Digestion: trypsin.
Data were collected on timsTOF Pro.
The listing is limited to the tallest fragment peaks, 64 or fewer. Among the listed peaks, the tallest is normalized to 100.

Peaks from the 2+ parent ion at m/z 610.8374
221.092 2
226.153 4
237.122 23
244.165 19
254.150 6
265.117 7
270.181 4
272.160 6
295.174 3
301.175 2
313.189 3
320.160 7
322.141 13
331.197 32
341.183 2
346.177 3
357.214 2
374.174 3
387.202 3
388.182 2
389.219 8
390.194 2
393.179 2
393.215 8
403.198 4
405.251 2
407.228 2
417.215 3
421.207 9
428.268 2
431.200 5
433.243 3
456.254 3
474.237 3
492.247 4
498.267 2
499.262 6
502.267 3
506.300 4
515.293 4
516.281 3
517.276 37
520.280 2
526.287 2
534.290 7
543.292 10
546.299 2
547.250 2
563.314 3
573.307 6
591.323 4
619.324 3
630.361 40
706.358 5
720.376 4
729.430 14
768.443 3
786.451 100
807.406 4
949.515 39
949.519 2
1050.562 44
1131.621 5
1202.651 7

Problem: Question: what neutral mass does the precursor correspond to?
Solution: 1219.660 Da, obtained as 2 × (m/z − 1.00728).

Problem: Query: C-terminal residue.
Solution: Lysine (K)

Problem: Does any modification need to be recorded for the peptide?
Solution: No, none.

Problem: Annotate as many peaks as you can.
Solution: 221.092 internal YG, 226.153 y2-H2O+, 237.122 internal TY-CO, 244.165 y2+, 254.150 b3-H2O+, 265.117 internal TY, 270.181 internal GVI, 272.160 b3+, 313.189 y3-H2O+, 320.160 internal YGV, 322.141 internal TYG, 331.197 y3+, 387.202 internal IWS, 417.215 b4-H2O+, 421.207 internal VTYG, 433.243 internal YGVI, 474.237 b5-H2O+, 492.247 b5+, 499.262 y4-H2O+, 517.276 y4+, 573.307 b6-H2O+, 630.361 y5+, 729.430 y6+, 768.443 y7-H2O+, 786.451 y7+, 949.515 y8+, 1050.562 y9+, 1131.621 y10-H2O+

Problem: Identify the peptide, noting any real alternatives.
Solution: AVTYGVIWSPK
Reliability: secure

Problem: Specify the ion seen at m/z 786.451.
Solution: The signal at m/z 786.451 is annotated y7+: the last 7 residues (GVIWSPK), charge 1+.